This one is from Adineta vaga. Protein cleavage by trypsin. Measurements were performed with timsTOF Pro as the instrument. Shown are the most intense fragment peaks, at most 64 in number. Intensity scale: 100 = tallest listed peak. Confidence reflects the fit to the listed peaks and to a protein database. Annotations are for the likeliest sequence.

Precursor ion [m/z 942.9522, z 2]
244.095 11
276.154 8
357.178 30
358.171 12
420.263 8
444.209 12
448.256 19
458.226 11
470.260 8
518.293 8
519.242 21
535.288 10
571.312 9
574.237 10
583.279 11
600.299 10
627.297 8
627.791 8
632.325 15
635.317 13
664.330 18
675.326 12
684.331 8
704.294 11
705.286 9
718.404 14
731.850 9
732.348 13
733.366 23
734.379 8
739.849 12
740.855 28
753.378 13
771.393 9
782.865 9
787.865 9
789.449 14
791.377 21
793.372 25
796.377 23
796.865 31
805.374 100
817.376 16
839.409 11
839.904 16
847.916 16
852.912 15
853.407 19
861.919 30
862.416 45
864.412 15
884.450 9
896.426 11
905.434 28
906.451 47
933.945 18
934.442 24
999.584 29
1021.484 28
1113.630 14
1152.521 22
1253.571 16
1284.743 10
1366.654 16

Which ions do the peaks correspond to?
276.154 [y3 +LSG], 519.242 [y5 +NE], 632.325 [y6 +L], 733.366 [y7 +T], 864.412 [y8 +M], 448.256 [b4], 535.288 [b5 +S], 664.330 [b6 +E], 793.372 [b7 +E], 906.451 [b8 +L], 1021.484 [b9 +D], 1152.521 [b10 +M], 1253.571 [b11 +T], 1366.654 [b12 +L], 740.855 [b13^2 +N], 805.374 [b14^2 +E], 861.919 [b15^2 +L], 905.434 [b16^2 +S], 731.850 [b13-H2O^2], 732.348 [b13-NH3^2], 796.377 [b14-H2O^2], 796.865 [b14-NH3^2], 852.912 [b15-H2O^2], 853.407 [b15-NH3^2], 896.426 [b16-H2O^2], 420.263 [a4], 933.945 [parent-H2O^2], 934.442 [parent-NH3^2], 244.095 [internal NE], 357.178 [internal LNE], 444.209 [internal NELS], 458.226 [internal TLNE], 470.260 [internal LNEL], 862.416 [b15^2 iso1]

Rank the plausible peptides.
- YKGVSEELDMTLNELSG (near certain, 99%)